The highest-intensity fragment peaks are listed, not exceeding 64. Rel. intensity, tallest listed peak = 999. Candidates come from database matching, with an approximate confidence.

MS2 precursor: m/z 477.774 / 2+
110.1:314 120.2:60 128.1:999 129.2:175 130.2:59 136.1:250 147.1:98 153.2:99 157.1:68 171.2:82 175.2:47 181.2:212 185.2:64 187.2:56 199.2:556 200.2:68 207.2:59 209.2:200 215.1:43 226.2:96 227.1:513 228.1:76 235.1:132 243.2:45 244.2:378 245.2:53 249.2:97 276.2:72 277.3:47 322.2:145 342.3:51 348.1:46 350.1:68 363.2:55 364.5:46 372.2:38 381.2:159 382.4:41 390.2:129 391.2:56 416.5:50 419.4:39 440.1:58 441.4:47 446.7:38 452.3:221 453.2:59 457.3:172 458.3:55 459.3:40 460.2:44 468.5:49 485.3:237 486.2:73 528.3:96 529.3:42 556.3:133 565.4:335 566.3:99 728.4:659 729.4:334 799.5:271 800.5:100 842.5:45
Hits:
#1 [Acetyl]-LAYIAHPK, probability 0.80
Observed mass: 953.533 Da
Fragment matches:
110.1 314 immonium H
120.2 60 ?
128.1 999 a_1
129.2 175 ?
130.2 59 ?
136.1 250 immonium Y
147.1 98 y_1
153.2 99 ?
157.1 68 ?
171.2 82 ?
175.2 47 ?
181.2 212 ?
185.2 64 ?
187.2 56 ?
199.2 556 a_2
200.2 68 ?
207.2 59 ?
209.2 200 b_2-H2O
215.1 43 ?
226.2 96 y_2-H2O
227.1 513 b_2
228.1 76 ?
235.1 132 ?
243.2 45 ?
244.2 378 y_2
245.2 53 ?
249.2 97 ?
276.2 72 ?
277.3 47 ?
322.2 145 ?
342.3 51 ?
348.1 46 ?
350.1 68 ?
363.2 55 y_3-H2O
364.5 46 ?
372.2 38 b_3-H2O
381.2 159 y_3
382.4 41 y_3+i
390.2 129 b_3
391.2 56 ?
416.5 50 ?
419.4 39 ?
440.1 58 ?
441.4 47 ?
446.7 38 ?
452.3 221 y_4
453.2 59 y_4+i
457.3 172 ?
458.3 55 ?
459.3 40 ?
460.2 44 ?
468.5 49 ?
485.3 237 b_4-H2O
486.2 73 b_4-H2O+i
528.3 96 ?
529.3 42 ?
556.3 133 b_5-H2O
565.4 335 y_5
566.3 99 y_5+i
728.4 659 y_6
729.4 334 y_6+i
799.5 271 y_7
800.5 100 y_7+i
842.5 45 ?

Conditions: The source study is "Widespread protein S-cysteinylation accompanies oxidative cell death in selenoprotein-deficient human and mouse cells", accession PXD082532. Species in the dataset: Homo sapiens and Mus musculus. Experimental condition: extract: in-gel tryptic digest. Cleaved with trypsin. Spectra were acquired by HCD fragmentation; the instrument was Orbitrap Fusion Lumos. Fragment masses are of low resolution, good to about 0.5 m/z.